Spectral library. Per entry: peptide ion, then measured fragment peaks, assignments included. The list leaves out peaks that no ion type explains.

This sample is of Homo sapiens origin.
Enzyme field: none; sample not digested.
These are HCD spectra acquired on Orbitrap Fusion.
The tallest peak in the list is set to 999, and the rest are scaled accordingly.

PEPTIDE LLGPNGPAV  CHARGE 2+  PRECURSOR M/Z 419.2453
  86.096 (Intensität 973) = imm L/I
  87.055 (Intensität 79) = imm N
  118.086 (Intensität 999) = y1
  127.086 (Intensität 143) = int. GP-CO
  141.102 (Intensität 69) = int. PA-CO
  155.081 (Intensität 166) = int. GP
  169.097 (Intensität 119) = int. PA
  189.123 (Intensität 123) = y2
  199.180 (Intensität 329) = a2
  212.103 (Intensität 115) = int. PN
  226.118 (Intensität 106) = int. GPA
  227.175 (Intensität 168) = b2
  269.124 (Intensität 210) = int. GPN
  284.197 (Intensität 58) = b3
  286.176 (Intensität 127) = y3
  325.187 (Intensität 170) = y4-H2O
  326.146 (Intensität 75) = int. GPNG
  343.197 (Intensität 171) = y4
  410.240 (Intensität 115) = p-H2O++
  478.266 (Intensität 56) = b5-NH3
  495.292 (Intensität 135) = b5
  524.319 (Intensität 79) = a6
  534.304 (Intensität 52) = b6-H2O
  535.288 (Intensität 176) = b6-NH3
  552.314 (Intensität 372) = b6
  554.294 (Intensität 47) = y6
  594.293 (Intensität 46) = y7-NH3
  611.315 (Intensität 165) = y7
  649.367 (Intensität 62) = b7
  692.408 (Intensität 72) = a8
  702.393 (Intensität 114) = b8-H2O
  703.379 (Intensität 387) = b8-NH3
  720.404 (Intensität 748) = b8
Certainty: 99%

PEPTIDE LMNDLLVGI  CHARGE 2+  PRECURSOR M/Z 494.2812
  86.096 (Intensität 999) = imm L/I
  104.053 (Intensität 59) = imm M
  132.102 (Intensität 439) = y1
  157.097 (Intensität 55) = int. VG
  171.113 (Intensität 69) = y2-H2O
  185.165 (Intensität 59) = int. LV-CO
  189.124 (Intensität 880) = y2
  199.181 (Intensität 48) = int. LL-CO
  201.124 (Intensität 38) = int. DL-CO
  213.160 (Intensität 71) = int. LV
  217.137 (Intensität 107) = a2
  227.176 (Intensität 67) = int. LL
  229.119 (Intensität 44) = int. DL
  230.077 (Intensität 56) = int. ND
  245.132 (Intensität 69) = b2
  246.091 (Intensität 32) = int. MN
  288.192 (Intensität 195) = y3
  342.203 (Intensität 49) = int. DLL
  343.162 (Intensität 147) = int. NDL
  359.175 (Intensität 35) = b3
  361.118 (Intensität 123) = int. MND
  401.277 (Intensität 86) = y4
  446.207 (Intensität 28) = a4
  456.246 (Intensität 85) = int. NDLL
  457.176 (Intensität 55) = b4-NH3
  474.203 (Intensität 140) = b4
  559.292 (Intensität 45) = a5
  569.276 (Intensität 28) = b5-H2O
  570.261 (Intensität 59) = b5-NH3
  587.287 (Intensität 148) = b5
  683.345 (Intensität 63) = b6-NH3
  700.370 (Intensität 252) = b6
  771.441 (Intensität 30) = a7
  782.413 (Intensität 176) = b7-NH3
  799.439 (Intensität 306) = b7
  839.437 (Intensität 32) = b8-NH3
  856.460 (Intensität 139) = b8
Certainty: 99%

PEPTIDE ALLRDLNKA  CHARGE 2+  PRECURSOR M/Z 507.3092
  84.081 (Intensität 999) = imm K-NH3
  86.096 (Intensität 848) = imm L/I
  87.055 (Intensität 43) = imm N
  101.107 (Intensität 59) = imm K
  112.087 (Intensität 45) = imm R-NH3
  157.134 (Intensität 586) = a2
  185.128 (Intensität 230) = b2
  201.123 (Intensität 120) = y2-NH3
  218.150 (Intensität 162) = y2
  243.145 (Intensität 47) = int. NK
  385.219 (Intensität 51) = int. LRD
  445.276 (Intensität 45) = y4
  454.274 (Intensität 105) = b8-NH3++
  454.314 (Intensität 80) = b4
  462.785 (Intensität 57) = b8++
  463.279 (Intensität 50) = y8-NH3++
  471.790 (Intensität 176) = y8++
  498.304 (Intensität 120) = p-H2O++
  498.797 (Intensität 481) = p-NH3++
  569.341 (Intensität 405) = b5
  654.430 (Intensität 149) = a6
  682.424 (Intensität 208) = b6
  768.472 (Intensität 131) = a7
  796.466 (Intensität 664) = b7
  812.462 (Intensität 59) = y7-NH3
  829.489 (Intensität 116) = y7
Certainty: 99%

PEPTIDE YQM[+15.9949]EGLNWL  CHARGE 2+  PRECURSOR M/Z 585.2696
  84.044 (Intensität 52) = imm E-H2O
  86.096 (Intensität 350) = imm L/I
  132.102 (Intensität 150) = y1
  136.076 (Intensität 371) = imm Y
  159.092 (Intensität 999) = imm W
  259.075 (Intensität 73) = int. M[+15.9949]E-H2O
  273.135 (Intensität 55) = int. NW-CO
  275.103 (Intensität 45) = b2-NH3
  277.086 (Intensität 95) = int. M[+15.9949]E
  292.130 (Intensität 131) = b2
  301.130 (Intensität 80) = int. NW
  318.182 (Intensität 227) = y2
  334.107 (Intensität 72) = int. M[+15.9949]EG
  415.198 (Intensität 42) = y3-NH3
  432.225 (Intensität 127) = y3
  439.165 (Intensität 96) = b3
  561.231 (Intensität 75) = b5-CH4SO
  568.207 (Intensität 74) = b4
  576.264 (Intensität 118) = p-H2O++
  576.757 (Intensität 211) = p-NH3++
  625.230 (Intensität 51) = b5
  674.316 (Intensität 44) = b6-CH4SO
  720.303 (Intensität 37) = b6-H2O
  738.313 (Intensität 315) = b6
  788.357 (Intensität 56) = b7-CH4SO
  834.341 (Intensität 61) = b7-H2O
  835.331 (Intensität 90) = b7-NH3
  852.355 (Intensität 568) = b7
  1021.408 (Intensität 48) = b8-NH3
  1038.434 (Intensität 171) = b8
Certainty: 99%

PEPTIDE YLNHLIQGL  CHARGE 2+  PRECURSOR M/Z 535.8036
  84.044 (Intensität 217) = imm Q-NH3
  86.096 (Intensität 999) = imm L/I
  101.071 (Intensität 160) = imm Q
  110.071 (Intensität 317) = imm H
  132.102 (Intensität 457) = y1
  136.076 (Intensität 588) = imm Y
  171.113 (Intensität 38) = y2-H2O
  189.123 (Intensität 573) = y2
  223.155 (Intensität 57) = int. HL-CO
  224.114 (Intensität 74) = int. NH-CO
  249.160 (Intensität 192) = a2
  251.150 (Intensität 87) = int. HL
  252.109 (Intensität 198) = int. NH
  277.155 (Intensität 83) = b2
  299.172 (Intensität 188) = y3-H2O
  300.156 (Intensität 82) = y3-NH3
  317.182 (Intensität 206) = y3
  365.193 (Intensität 268) = int. LNH
  441.746 (Intensität 185) = b7++
  461.251 (Intensität 39) = b8-H2O++
  470.257 (Intensität 157) = b8++
  478.278 (Intensität 106) = int. LNHL
  500.262 (Intensität 202) = a4
  526.799 (Intensität 83) = p-H2O++
  527.292 (Intensität 205) = p-NH3++
  528.257 (Intensität 191) = b4
  613.346 (Intensität 169) = a5
  624.315 (Intensität 37) = b5-NH3
  641.341 (Intensität 406) = b5
  726.430 (Intensität 51) = a6
  754.425 (Intensität 523) = b6
  794.452 (Intensität 70) = y7
  882.483 (Intensität 504) = b7
  939.506 (Intensität 129) = b8
Certainty: 99%